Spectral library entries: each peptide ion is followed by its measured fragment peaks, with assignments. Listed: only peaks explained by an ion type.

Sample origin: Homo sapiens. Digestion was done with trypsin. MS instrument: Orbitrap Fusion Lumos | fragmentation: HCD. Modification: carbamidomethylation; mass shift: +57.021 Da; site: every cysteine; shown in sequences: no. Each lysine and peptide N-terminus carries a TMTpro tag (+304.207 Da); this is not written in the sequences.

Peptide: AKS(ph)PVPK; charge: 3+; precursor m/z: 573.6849
mz = 305.215 intensity = 0.157 label = intact tag
mz = 348.257 intensity = 0.061 label = a1
mz = 376.252 intensity = 0.107 label = b1
mz = 404.781 intensity = 0.062 label = b2^2
mz = 439.292 intensity = 0.385 label = b3-98^2
mz = 451.321 intensity = 0.100 label = y1
mz = 487.819 intensity = 0.044 label = b4-98^2
mz = 537.353 intensity = 0.124 label = b5-98^2
mz = 541.027 intensity = 0.162 label = prec-98^3
mz = 548.374 intensity = 1.000 label = y2
mz = 744.495 intensity = 0.142 label = y4
mz = 877.576 intensity = 0.044 label = b3-98
mz = 1073.698 intensity = 0.056 label = b5-98
Match confidence: very high, 99%